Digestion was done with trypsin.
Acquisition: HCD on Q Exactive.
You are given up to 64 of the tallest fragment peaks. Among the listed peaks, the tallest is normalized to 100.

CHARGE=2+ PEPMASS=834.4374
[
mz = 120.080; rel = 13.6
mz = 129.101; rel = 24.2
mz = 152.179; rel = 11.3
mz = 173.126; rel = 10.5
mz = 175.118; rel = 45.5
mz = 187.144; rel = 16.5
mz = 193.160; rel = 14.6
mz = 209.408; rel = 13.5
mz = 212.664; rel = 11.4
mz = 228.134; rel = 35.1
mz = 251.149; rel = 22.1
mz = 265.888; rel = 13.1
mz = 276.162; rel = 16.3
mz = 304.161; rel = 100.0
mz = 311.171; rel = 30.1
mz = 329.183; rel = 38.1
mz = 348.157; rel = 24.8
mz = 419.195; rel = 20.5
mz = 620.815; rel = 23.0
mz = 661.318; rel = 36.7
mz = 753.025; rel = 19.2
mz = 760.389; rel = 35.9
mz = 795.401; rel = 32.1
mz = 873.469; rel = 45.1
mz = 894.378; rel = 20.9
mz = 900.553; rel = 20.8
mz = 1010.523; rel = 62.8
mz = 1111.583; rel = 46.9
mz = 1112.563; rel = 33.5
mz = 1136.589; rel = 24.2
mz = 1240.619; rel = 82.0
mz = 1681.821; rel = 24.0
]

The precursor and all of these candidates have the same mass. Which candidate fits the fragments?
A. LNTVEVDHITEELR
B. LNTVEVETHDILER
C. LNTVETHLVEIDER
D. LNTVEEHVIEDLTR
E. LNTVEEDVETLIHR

Option C, LNTVETHLVEIDER. b and y ions with a match: 6 for A, 7 for B, 14 for C, 7 for D and 6 for E.

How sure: 99%
Peak annotations: {"y1": 175.118, "y2": 304.161, "y3": 419.195, "y5": 661.318, "y6": 760.389, "y7": 873.469, "y8": 1010.523, "y9": 1111.583, "y10": 1240.619, "y10(2+)": 620.815, "b2": 228.134, "b3": 329.183, "b7": 795.401, "b10": 1136.589, "b3-H2O": 311.171, "HL internal": 251.149}